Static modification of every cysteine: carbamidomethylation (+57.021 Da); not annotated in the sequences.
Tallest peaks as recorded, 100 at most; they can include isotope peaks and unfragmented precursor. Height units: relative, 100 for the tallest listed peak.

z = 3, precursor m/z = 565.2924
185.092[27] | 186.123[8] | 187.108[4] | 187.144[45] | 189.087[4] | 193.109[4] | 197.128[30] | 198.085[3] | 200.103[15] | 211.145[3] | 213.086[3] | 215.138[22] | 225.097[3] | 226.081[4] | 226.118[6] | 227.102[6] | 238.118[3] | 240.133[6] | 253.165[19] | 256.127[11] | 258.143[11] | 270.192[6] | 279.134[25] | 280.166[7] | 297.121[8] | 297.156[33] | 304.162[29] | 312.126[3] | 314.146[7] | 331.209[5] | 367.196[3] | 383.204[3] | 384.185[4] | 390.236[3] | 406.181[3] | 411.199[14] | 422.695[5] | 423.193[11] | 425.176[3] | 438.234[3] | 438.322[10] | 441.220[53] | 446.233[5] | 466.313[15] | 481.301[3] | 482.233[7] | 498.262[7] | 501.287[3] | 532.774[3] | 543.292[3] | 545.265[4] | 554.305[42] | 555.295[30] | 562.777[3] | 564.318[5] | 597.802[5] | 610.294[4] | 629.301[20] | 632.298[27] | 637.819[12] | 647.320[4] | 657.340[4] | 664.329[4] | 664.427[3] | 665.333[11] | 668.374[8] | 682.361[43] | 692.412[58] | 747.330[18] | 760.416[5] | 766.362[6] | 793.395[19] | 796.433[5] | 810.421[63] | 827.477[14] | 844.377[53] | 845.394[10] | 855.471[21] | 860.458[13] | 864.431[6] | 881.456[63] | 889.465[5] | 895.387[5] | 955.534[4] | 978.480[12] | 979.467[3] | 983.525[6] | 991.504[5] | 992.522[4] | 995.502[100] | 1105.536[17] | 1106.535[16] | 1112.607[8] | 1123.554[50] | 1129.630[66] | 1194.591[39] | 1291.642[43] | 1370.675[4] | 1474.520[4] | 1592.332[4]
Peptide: LTTSPAQNAQQLHER, 0.99
Elemental formula: C70H116N24O25; Calculated monoisotopic mass: 1692.8543 Da; Precursor error: +0.6 ppm; Share of listed intensity explained: 57%; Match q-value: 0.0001; Source protein: Engulfment and cell motility protein 1 (ELMO1, Q92556); Protein positions: 77-91
Assigned peaks:
mz,ion
185.092,int. SP
187.144,a(2)
189.087,int. TS
197.128,b(2)-H2O
200.103,int. AQ
215.138,b(2)
238.118,int. SPA-H2O
256.127,int. SPA
297.156,int. PAQ
304.162,y(2)
314.146,int. AQN
384.185,int. SPAQ
411.199,int. PAQN
441.220,y(3)
482.233,int. PAQNA
554.305,y(4)
597.802,y(10)++
610.294,int. PAQNAQ
637.819,y(11)-NH3++
665.333,y(5)-NH3
682.361,y(5)
793.395,y(6)-NH3
810.421,y(6)
864.431,y(7)-NH3
881.456,y(7)
978.480,y(8)-NH3
995.502,y(8)
1105.536,y(9)-H2O
1106.535,y(9)-H2O isotope
1123.554,y(9)
1194.591,y(10)
1291.642,y(11)

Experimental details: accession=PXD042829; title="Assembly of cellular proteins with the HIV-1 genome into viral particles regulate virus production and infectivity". organism=Homo sapiens. Experimental condition: strain: SupT1; material: whole-cell lysate; dataset: whole-cell proteome. The protease used was trypsin. Instrument used: Q Exactive. Fragment peaks have been charge-reduced to 1+ wherever their charge could be determined.